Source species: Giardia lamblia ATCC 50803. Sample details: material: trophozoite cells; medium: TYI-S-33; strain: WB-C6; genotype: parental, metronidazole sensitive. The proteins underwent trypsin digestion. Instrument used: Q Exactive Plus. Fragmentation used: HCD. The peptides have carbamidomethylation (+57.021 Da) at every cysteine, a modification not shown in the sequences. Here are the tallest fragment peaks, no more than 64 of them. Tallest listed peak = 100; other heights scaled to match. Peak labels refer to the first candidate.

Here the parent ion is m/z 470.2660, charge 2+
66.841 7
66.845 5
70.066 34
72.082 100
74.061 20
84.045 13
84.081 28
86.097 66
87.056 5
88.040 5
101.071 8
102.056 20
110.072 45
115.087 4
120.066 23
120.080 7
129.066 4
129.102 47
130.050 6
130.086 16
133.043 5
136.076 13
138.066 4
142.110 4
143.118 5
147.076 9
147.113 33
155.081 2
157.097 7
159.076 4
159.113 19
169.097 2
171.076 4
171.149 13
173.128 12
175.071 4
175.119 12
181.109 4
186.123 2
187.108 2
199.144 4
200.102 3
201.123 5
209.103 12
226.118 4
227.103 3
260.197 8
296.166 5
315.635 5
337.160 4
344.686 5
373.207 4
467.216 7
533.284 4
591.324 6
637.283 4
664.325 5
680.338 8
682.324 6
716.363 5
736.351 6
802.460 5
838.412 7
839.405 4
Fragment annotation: 147.113 y1 +K | 260.197 y2 +L | 802.460 y7 | 209.103 b2 +HA | 337.160 b3 +Q | 680.338 b6 +ITE | 129.102 y1-H2O | 130.086 y1-NH3 | 533.284 b5-H2O | 181.109 a2 | 74.061 T immonium | 84.045 E-H2O immonium | 84.081 K-NH3 immonium | 86.097 L/I immonium | 101.071 Q immonium | 102.056 E immonium | 110.072 H immonium
Proposed peptides:
- HAQITELK, 70%
- other, 30%